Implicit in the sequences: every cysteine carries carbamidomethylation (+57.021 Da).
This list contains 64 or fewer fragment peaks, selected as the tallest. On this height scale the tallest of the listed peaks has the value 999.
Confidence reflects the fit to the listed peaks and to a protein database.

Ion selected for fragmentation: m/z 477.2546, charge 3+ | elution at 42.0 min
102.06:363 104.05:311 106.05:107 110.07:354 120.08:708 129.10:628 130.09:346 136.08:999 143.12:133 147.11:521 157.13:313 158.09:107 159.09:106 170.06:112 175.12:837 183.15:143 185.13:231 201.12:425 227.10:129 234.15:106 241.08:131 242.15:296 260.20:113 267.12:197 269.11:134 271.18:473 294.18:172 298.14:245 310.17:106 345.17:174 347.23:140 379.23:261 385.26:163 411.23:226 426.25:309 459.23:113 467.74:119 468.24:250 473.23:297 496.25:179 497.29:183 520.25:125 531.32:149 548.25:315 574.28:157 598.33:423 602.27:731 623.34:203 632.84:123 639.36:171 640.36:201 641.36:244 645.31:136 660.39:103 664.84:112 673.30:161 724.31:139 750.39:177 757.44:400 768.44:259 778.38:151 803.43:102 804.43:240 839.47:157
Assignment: RGMQEAPEAILSK
Chance of being right: 99%
Next best: none found
Modifications: none
Elemental formula: C60H104N18O20S
Intensity explained: 33%
Bonds covered: 8 of 12
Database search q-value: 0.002
From protein: Prolactin (PRL, P01236)
Location: 131-143
Protein's organism: Homo sapiens
Neutral mass: 1428.742 Da
Order not fixed by the main ion series: R1-M3, E8-I10
Identified fragments:
147.11  y1
234.15  y2
347.23  y3
660.39  y6
757.44  y7
379.23  y7++
345.17  b3
473.23  b4
602.27  b5
673.30  b6
129.10  y1-H2O
130.09  y1-NH3
574.28  a5
645.31  a6
298.14  internal EAP
411.23  internal PEAI
102.06  imm(E)
104.05  imm(M)

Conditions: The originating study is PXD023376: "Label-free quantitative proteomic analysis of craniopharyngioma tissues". Source species: Homo sapiens. Digest: trypsin. Spectra were recorded on Q Exactive Plus using HCD fragmentation.